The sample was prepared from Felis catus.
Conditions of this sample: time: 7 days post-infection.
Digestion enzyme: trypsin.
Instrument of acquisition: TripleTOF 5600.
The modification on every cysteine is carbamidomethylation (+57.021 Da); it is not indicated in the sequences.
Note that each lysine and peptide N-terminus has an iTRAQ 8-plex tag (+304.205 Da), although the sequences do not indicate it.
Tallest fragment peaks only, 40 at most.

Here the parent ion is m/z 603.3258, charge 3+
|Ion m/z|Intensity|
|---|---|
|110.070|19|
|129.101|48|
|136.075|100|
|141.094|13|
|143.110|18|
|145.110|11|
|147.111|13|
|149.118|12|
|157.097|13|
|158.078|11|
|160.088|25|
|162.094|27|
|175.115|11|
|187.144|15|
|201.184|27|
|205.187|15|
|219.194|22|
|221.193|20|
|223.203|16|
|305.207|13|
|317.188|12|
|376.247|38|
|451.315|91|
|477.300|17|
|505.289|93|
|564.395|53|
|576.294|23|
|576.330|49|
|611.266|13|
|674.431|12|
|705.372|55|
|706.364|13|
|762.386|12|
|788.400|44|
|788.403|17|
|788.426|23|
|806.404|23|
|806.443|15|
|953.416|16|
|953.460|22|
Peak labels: 451.32 y1+ +K | 564.40 y2+ +I | 376.25 b1+ +A | 505.29 b2+ +E | 576.33 b3+ +A | 705.37 b4+ +E | 806.40 b5+ +T | 953.46 b6+ +M[Oxidation] | 788.40 b5-H2O+ | 477.30 a2+ | 136.08 immonium Y
First choice: AEAETM[Oxidation]YQIK (prob. 0.99)
Elemental formula: C65[13C]14H130N18[15N]2O25S
Bond coverage: 8 of 9
Precursor neutral mass: 1806.956 Da
Stretches of unproven order: Y7-Q8